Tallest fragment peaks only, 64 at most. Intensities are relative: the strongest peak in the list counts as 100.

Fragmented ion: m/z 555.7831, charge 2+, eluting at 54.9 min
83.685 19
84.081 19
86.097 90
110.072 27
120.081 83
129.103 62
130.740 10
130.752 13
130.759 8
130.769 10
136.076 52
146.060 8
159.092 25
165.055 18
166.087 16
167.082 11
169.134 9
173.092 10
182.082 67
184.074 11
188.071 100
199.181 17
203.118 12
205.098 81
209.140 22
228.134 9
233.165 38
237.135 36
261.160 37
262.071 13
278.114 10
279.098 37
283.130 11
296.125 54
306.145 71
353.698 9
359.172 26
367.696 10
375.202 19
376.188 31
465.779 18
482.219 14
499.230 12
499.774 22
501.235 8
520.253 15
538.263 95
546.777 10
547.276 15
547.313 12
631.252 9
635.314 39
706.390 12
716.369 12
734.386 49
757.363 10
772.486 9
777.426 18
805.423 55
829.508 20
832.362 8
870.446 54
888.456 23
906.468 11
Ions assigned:
m/z 205.098: y1
m/z 306.145: y2
m/z 237.135: b2
m/z 538.263: b5
m/z 635.314: b6
m/z 734.386: b7
m/z 367.696: b7^2
m/z 805.423: b8
m/z 906.468: b9
m/z 359.172: y3-H2O
m/z 520.253: b5-H2O
m/z 716.369: b7-H2O
m/z 888.456: b9-H2O
m/z 209.140: a2
m/z 706.390: a7
m/z 777.426: a8
m/z 546.777: parent-H2O^2
m/z 547.276: parent-NH3^2
m/z 110.072: imm. H
m/z 159.092: imm. W
Leading candidate: HVATEPVATW
Match confidence: 99%
Other possibilities: -
PTMs: none
Calculated mass: 1109.5506 Da
Precursor mass error: +1.0 ppm
Explained intensity: 37%
Bonds covered: 6 of 9
Protein's organism: Homo sapiens

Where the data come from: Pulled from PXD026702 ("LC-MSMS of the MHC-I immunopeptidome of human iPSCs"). The sample was sourced from Homo sapiens. The study profiles MHC class I-presented peptides of human induced pluripotent stem cells to find pluripotency-associated peptides that could serve as shared tumor-specific antigens. Three iPSC lines were analysed either untreated or after interferon gamma treatment to raise MHC-I levels, each in two technical injections. Enzyme: none (no digestion step). These spectra were measured on Q Exactive HF.